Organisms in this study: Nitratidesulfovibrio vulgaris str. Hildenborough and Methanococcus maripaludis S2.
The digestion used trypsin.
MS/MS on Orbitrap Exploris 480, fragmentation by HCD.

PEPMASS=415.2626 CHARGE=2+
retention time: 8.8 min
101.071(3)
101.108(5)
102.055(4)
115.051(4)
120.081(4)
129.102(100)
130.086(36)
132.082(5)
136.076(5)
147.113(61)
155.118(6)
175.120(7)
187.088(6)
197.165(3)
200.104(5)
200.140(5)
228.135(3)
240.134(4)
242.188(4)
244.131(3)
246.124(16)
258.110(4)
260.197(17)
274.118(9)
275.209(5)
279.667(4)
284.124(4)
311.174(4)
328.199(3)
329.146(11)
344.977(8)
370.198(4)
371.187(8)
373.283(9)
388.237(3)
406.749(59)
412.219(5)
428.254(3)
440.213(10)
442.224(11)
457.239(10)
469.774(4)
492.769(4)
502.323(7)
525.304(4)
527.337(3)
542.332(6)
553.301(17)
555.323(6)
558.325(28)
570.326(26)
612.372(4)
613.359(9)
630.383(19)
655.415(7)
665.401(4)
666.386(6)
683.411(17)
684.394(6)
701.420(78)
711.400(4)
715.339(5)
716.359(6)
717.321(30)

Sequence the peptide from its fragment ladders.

Given a precursor m/z of 415.2626 and a charge of 2+, the neutral mass equals 828.511 Da.

y series read C-terminus first; origin at water plus a proton (19.018):
y1 147.113: +128.095 = K
y2 260.197: +113.084 = L/I
y3 373.283: +113.086 = L/I
y4 502.323: +129.040 = E
y5 630.383: +128.060 = Q
y6 701.420: +71.037 = A
From the final y ion to the full peptide (MH+): 128.10 = K

In the b series, reading runs from the N-terminus and begins at a proton (1.007):
b2 200.140: +199.133 = a gap that may be A + K (this step gives no order)
b3 328.199: +128.059 = Q
b4 457.239: +129.040 = E
b5 570.326: +113.087 = L/I
b6 683.411: +113.085 = L/I
Remaining mass between the last b ion and MH+ - H2O: 128.10 = K

Result: KAQELLK, 828.507 Da (calculated). Caveat: nothing in these steps tells L from I.

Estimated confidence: 99%
Fragment assignments:
* 101.07 = immonium Q
* 101.11 = a1+
* 102.06 = immonium E
* 129.10 = y1-H2O+
* 130.09 = y1-NH3+
* 147.11 = y1+
* 200.10 = internal-AQ
* 200.14 = b2+
* 242.19 = y2-H2O+
* 258.11 = internal-QE
* 260.20 = y2+
* 311.17 = b3-NH3+
* 328.20 = b3+
* 329.15 = internal-AQE
* 373.28 = y3+
* 406.75 = p-NH3++
* 440.21 = b4-NH3+
* 457.24 = b4+
* 502.32 = y4+
* 542.33 = a5+
* 553.30 = b5-NH3+
* 570.33 = b5+
* 612.37 = y5-H2O+
* 613.36 = y5-NH3+
* 630.38 = y5+
* 655.42 = a6+
* 665.40 = b6-H2O+
* 666.39 = b6-NH3+
* 683.41 = b6+
* 684.39 = y6-NH3+
* 701.42 = y6+